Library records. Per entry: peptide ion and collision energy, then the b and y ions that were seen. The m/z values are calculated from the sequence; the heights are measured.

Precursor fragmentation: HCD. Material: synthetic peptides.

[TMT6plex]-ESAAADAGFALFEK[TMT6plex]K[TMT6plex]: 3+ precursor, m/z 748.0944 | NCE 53
<peaks>
359.213 [100] b1,
367.270 [1] y2^2,
376.276 [39] y1,
446.245 [81] b2,
505.326 [3] y4^2,
517.282 [81] b3,
588.319 [67] b4,
659.356 [26] b5,
733.534 [4] y2,
774.383 [74] b6,
845.420 [13] b7,
862.576 [2] y3,
902.442 [21] b8,
1049.510 [4] b9,
1120.547 [2] b10
</peaks>

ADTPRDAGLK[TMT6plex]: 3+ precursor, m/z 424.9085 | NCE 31
<peaks>
187.071 [18] b2,
245.184 [3] y2^2,
288.119 [4] b3,
376.276 [93] y1,
444.777 [5] y6^2,
489.360 [10] y2,
493.303 [100] y7^2,
543.827 [73] y8^2,
546.381 [10] y3,
601.341 [43] y9^2,
617.418 [5] y4,
656.300 [2] b6,
727.337 [1] b7,
732.445 [5] y5,
784.358 [18] b8
</peaks>

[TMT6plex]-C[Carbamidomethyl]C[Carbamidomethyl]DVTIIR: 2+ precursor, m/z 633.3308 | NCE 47
<peaks>
175.119 [81] y1,
288.203 [9] y2,
390.201 [22] b1,
401.287 [5] y3,
502.335 [6] y4,
550.232 [10] b2,
601.403 [26] y5,
665.258 [100] b3,
716.430 [4] y6,
764.327 [25] b4,
865.375 [18] b5,
876.461 [4] y7
</peaks>

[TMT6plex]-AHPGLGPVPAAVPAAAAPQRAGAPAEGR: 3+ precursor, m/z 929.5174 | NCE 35
<peaks>
175.119 [14] y1,
232.140 [15] y2,
301.207 [31] b1,
361.183 [3] y3,
381.727 [4] b6^2,
438.266 [52] b2,
479.787 [9] b8^2,
528.314 [3] b9^2,
563.832 [6] b10^2,
592.340 [4] b4,
599.351 [9] b11^2,
648.885 [4] b12^2,
661.850 [3] y14^2,
705.424 [6] b5,
745.895 [12] y16^2,
762.446 [5] b6,
830.948 [5] y18^2,
914.992 [33] y20^2,
958.567 [8] b8,
1013.053 [14] y22^2,
1041.564 [19] y23^2,
1098.106 [6] y24^2,
1126.617 [14] y25^2,
1175.143 [100] y26^2,
1243.672 [10] y27^2,
1278.206 [6] b26^2,
1296.763 [7] b12,
1490.782 [6] y16
</peaks>

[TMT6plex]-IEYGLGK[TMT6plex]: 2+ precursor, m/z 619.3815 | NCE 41
<peaks>
343.254 [65] b1,
376.276 [32] y1,
433.297 [68] y2,
472.297 [100] b2,
546.381 [23] y3,
603.403 [50] y4,
635.360 [28] b3,
692.382 [53] b4,
766.466 [40] y5,
805.466 [17] b5,
862.487 [10] b6,
895.509 [34] y6
</peaks>

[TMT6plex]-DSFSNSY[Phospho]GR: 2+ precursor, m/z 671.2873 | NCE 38
<peaks>
175.119 [65] y1,
232.140 [16] y2,
345.197 [100] b1,
432.229 [40] b2,
475.170 [10] y3,
562.202 [17] y4,
579.298 [36] b3,
666.330 [30] b4,
676.245 [13] y5,
763.277 [21] y6,
780.373 [28] b5,
867.405 [21] b6,
910.345 [10] y7,
997.378 [40] y8,
1110.434 [4] b7,
1167.456 [19] b8
</peaks>

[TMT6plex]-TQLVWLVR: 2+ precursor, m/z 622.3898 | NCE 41
<peaks>
175.119 [81] y1,
274.187 [9] y2,
331.218 [17] b1,
387.271 [6] y3,
459.276 [40] b2,
572.361 [66] b3,
573.351 [23] y4,
671.429 [100] b4,
672.419 [31] y5,
785.503 [10] y6,
857.508 [40] b5,
913.562 [15] y7,
970.592 [11] b6
</peaks>

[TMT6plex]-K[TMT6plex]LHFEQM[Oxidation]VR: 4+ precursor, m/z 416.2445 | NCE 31
<peaks>
175.119 [8] y1,
274.187 [5] y2,
279.862 [9] b3^3,
294.218 [7] b1^2,
328.885 [4] b4^3,
350.760 [31] b2^2,
371.899 [11] b5^3,
413.200 [1] y6^2,
414.585 [7] b6^3,
419.289 [100] b3^2,
421.223 [5] y3,
492.823 [9] b4^2,
549.281 [12] y4,
557.345 [13] b5^2,
587.428 [2] b1,
621.374 [4] b6^2,
678.324 [8] y5,
700.512 [2] b2,
825.392 [2] y6
</peaks>

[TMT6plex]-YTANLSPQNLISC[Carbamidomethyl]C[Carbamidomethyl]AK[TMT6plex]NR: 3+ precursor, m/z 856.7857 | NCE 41
<peaks>
175.119 [20] y1,
289.162 [6] y2,
393.234 [37] b1,
494.281 [28] b2,
519.263 [3] y6^2,
562.779 [4] y7^2,
565.318 [34] b3,
619.321 [4] y8^2,
646.420 [3] y3,
675.863 [4] y9^2,
679.361 [100] b4,
717.457 [7] y4,
792.445 [44] b5,
845.440 [7] y12^2,
877.488 [6] y5,
879.477 [59] b6,
1037.518 [6] y6,
1104.589 [5] b8,
1124.550 [23] y7,
1197.619 [3] b17^2,
1237.634 [9] y8,
1350.718 [4] y9,
1464.761 [4] y10,
1689.873 [4] y12
</peaks>

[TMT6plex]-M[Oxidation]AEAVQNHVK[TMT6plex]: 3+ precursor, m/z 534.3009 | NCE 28
<peaks>
306.705 [49] y3^2,
363.727 [28] y4^2,
376.276 [94] y1,
377.206 [2] b1,
427.756 [11] y5^2,
475.344 [100] y2,
477.290 [3] y6^2,
563.779 [49] b8^2,
577.285 [10] b3,
612.403 [28] y3,
612.849 [8] y9^2,
613.313 [19] b9^2,
648.322 [32] b4,
726.446 [24] y4,
747.391 [29] b5,
854.505 [4] y5,
875.449 [11] b6,
989.492 [21] b7
</peaks>